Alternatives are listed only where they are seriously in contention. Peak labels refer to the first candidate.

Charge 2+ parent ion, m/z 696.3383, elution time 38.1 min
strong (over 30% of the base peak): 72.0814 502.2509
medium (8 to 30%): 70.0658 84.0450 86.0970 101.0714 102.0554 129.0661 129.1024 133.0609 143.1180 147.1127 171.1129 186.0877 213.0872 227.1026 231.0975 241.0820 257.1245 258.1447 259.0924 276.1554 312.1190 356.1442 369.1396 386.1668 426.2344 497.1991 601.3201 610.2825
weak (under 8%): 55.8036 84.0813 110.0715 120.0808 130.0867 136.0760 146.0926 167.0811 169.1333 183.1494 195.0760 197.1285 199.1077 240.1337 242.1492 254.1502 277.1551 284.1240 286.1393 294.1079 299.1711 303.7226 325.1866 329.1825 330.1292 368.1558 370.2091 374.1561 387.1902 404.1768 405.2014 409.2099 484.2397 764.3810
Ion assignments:
147.1127 → y1 +K
276.1554 → y2 +E
405.2014 → y3 +E
502.2509 → y4 +P
601.3201 → y5 +V
764.3810 → y6 +Y
259.0924 → b2 +EE
330.1292 → b3 +A
129.1024 → y1-H2O
130.0867 → y1-NH3
258.1447 → y2-H2O
387.1902 → y3-H2O
484.2397 → y4-H2O
241.0820 → b2-H2O
312.1190 → b3-H2O
369.1396 → b4-H2O
497.1991 → b5-H2O
610.2825 → b6-H2O
102.0554 → a1
231.0975 → a2
129.0661 → int AG
169.1333 → int VP-CO
186.0877 → int GQ
197.1285 → int VP
199.1077 → int PE-CO
227.1026 → int PE
242.1492 → int QL
257.1245 → int AGQ
277.1551 → int LY
299.1711 → int GQL
356.1442 → int PEE
370.2091 → int AGQL
386.1668 → int EAGQ
70.0658 → immonium P
72.0814 → immonium V
84.0450 → immonium E-H2O
84.0813 → immonium K-NH3
86.0970 → immonium L/I
101.0714 → immonium Q
136.0760 → immonium Y
Ranking:
  EEAGQLYVPEEK (99%)
Molecular formula: C61H94N14O23
Calculated mass: 1390.6616 Da
Precursor error: +0.3 ppm
Backbone bonds with an ion: 8 of 11
Source protein: 2,3-bisphosphoglycerate-dependent phosphoglycerate mutase (gpmA, A0A3F3HHC1)
Protein positions: 70-81
Protein's organism: Fructobacillus tropaeoli
Neutral mass: 1390.662 Da
Specificity: one end was not made by the enzyme
Order not shown by the fragments: G4-L6

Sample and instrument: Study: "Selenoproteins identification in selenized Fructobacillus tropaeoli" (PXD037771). Species of origin: Fructobacillus tropaeoli. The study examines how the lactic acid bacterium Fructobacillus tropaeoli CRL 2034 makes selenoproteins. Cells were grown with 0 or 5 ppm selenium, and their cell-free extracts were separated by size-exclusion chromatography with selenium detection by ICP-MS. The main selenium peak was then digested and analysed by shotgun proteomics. Sample details: strain: CRL 2034; material: cell-free extract; medium: MRSf; time: 24 h growth; extract: size-exclusion chromatography selenium peak fraction, trypsin digest. For digestion, trypsin was used. Acquisition details: instrument Q Exactive HF, fragmentation HCD.